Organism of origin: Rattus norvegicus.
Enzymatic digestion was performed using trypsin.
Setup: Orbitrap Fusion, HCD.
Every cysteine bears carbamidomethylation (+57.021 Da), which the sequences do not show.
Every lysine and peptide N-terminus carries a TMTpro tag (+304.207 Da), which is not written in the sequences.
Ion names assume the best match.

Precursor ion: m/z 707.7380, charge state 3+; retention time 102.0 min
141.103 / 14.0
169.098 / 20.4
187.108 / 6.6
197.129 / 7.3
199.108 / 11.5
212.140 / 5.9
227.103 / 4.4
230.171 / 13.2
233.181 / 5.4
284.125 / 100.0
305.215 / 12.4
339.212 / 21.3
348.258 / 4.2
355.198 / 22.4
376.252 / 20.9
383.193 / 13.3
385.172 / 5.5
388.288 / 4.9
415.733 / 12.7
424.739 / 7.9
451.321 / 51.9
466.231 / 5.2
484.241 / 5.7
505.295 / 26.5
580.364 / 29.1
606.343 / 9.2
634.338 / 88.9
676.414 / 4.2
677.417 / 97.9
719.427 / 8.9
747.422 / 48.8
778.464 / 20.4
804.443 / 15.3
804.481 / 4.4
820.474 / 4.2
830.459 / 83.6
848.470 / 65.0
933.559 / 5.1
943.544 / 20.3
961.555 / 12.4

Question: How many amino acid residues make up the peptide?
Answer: Its length is 14 residues.

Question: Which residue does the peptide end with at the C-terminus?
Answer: Lysine (K).

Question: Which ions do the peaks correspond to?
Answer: 451.321 y1, 580.364 y2, 677.417 y3, 339.212 y3++, 778.464 y4, 376.252 b1, 505.295 b2, 634.338 b3, 747.422 b4, 848.470 b5, 961.555 b6, 830.459 b5-H2O, 943.544 b6-H2O, 348.258 a1, 606.343 a3, 719.427 a4, 820.474 a5, 933.559 a6, 141.103 PA-CO internal, 169.098 PA internal, 199.108 TP internal, 227.103 PE internal, 284.125 PAD internal, 383.193 PADV internal, 484.241 PADVT internal, 305.215 whole tag

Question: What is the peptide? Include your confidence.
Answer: {"AEEITIPADVTPEK": "99%"}

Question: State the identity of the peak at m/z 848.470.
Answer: m/z: 848.470 | Ion: b5 | Description: the first 5 residues (AEEIT), charge 1+

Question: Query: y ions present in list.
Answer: y1, y2, y3 and y4.